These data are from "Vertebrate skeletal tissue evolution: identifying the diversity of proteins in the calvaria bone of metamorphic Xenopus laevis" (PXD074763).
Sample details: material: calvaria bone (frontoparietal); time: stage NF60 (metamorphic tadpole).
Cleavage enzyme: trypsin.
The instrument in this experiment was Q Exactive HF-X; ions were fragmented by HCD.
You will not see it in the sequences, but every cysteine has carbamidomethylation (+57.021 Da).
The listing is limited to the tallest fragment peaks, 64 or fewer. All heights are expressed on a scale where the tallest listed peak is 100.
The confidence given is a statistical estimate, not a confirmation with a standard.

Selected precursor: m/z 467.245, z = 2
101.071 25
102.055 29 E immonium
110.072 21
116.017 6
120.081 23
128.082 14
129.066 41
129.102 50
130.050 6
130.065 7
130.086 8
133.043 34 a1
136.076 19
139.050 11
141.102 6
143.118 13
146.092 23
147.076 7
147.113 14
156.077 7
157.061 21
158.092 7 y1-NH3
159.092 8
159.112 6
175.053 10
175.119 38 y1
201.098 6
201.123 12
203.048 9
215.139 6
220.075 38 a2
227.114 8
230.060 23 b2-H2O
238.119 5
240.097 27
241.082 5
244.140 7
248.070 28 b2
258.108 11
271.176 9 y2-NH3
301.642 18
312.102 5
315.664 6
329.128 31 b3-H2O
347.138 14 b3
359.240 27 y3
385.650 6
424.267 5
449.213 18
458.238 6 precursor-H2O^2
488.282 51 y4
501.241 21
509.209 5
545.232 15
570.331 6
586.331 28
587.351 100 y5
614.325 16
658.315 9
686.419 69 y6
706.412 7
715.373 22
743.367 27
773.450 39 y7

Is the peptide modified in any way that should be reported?
No, none.

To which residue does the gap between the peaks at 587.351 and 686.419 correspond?
The peaks are 99.068 apart, matching valine (V) with residue mass 99.068.

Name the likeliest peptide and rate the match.
1. CSVVEAIR 0.99